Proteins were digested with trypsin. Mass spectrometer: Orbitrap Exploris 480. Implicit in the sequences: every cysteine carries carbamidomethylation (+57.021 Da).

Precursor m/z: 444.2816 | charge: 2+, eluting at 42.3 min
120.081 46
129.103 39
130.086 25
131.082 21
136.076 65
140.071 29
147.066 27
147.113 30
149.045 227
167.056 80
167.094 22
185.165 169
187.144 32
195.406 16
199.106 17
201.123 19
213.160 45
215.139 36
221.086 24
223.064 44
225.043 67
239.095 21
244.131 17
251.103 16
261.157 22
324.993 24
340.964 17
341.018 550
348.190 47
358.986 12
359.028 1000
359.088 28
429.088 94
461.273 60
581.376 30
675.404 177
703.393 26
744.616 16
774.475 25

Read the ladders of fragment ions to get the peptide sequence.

Charge 2+ and m/z 444.2816 put the neutral mass of the precursor at 886.549 Da.

Stepping through the y ions from the C-terminus, beginning from water plus a proton (19.018):
y1 147.113: +128.095 = K
y2 261.157: +114.044 = N
y3 348.190: +87.033 = S
y4 461.273: +113.083 = L/I
y6 675.404: +214.131 = possibly L/I + T (order not shown)
y7 774.475: +99.071 = V
What remains between the final y ion and the whole peptide (MH+)? 113.08 = L/I

From these steps alone: LV(214.131 Da)LSNK. I and L are not distinguished.

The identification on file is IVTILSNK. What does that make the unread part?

214.131: TI, 214.132 by calculation
The whole peptide comes to 886.549 Da, against 886.549 measured.

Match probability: 0.99
Fragment matches:
| m/z | ion |
|---|---|
| 129.103 | y1-H2O |
| 130.086 | y1-NH3 |
| 147.113 | y1 |
| 185.165 | a2 |
| 213.160 | b2 |
| 244.131 | y2-NH3 |
| 261.157 | y2 |
| 348.190 | y3 |
| 461.273 | y4 |
| 675.404 | y6 |
| 774.475 | y7 |